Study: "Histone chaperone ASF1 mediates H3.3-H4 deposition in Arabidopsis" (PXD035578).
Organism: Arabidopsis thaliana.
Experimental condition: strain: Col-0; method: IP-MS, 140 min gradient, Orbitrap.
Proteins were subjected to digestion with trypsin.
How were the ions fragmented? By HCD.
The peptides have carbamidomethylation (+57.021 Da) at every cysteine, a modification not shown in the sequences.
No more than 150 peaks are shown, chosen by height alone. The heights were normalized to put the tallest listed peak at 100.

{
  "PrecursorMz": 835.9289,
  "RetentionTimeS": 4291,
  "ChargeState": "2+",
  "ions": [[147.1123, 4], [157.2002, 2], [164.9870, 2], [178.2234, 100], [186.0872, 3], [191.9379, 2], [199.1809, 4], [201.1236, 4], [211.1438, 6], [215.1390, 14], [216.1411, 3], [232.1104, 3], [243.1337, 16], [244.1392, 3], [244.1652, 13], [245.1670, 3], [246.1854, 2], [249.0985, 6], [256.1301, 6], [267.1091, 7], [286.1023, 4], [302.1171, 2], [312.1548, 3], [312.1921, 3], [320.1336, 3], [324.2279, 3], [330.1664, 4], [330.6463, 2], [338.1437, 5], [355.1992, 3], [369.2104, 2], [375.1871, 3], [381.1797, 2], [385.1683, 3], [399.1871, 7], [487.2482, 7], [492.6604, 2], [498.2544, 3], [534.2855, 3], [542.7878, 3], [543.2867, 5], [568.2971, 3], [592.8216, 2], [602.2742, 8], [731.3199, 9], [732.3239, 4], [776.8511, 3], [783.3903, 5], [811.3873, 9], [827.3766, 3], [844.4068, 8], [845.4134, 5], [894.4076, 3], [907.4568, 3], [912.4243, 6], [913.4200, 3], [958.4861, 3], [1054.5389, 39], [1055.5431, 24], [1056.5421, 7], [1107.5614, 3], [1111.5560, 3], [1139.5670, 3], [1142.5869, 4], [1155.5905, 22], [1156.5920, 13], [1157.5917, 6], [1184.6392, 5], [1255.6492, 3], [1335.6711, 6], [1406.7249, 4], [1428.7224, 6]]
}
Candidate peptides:
- LESSVTPLIEDNEPK (99%)
PTMs: none
Bond coverage: 10 of 14
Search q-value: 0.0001
Neutral mass: 1669.843 Da
Residues the ladder does not order: L1-E2, S4-V5, P7-L8, N12-E13
Marked peaks:
y1: 147.1123
a2: 215.1390
a2 M+1: 216.1411
b2: 243.1337
b2 M+1: 244.1392
y2: 244.1652
y2 M+1: 245.1670
b3-H2O: 312.1548
int(TPL): 312.1921
int(PLI): 324.2279
b3: 330.1664
y3-H2O: 355.1992
int(SSVT): 375.1871
b4-H2O: 399.1871
y4: 487.2482
b5-H2O: 498.2544
int(PLIED): 568.2971
y5: 602.2742
y6: 731.3199
y6 M+1: 732.3239
y7-NH3: 827.3766
y7: 844.4068
y7 M+1: 845.4134
y9: 1054.5389
y9 M+1: 1055.5431
y9 M+2: 1056.5421
y10: 1155.5905
y10 M+1: 1156.5920
y10 M+2: 1157.5917
y13: 1428.7224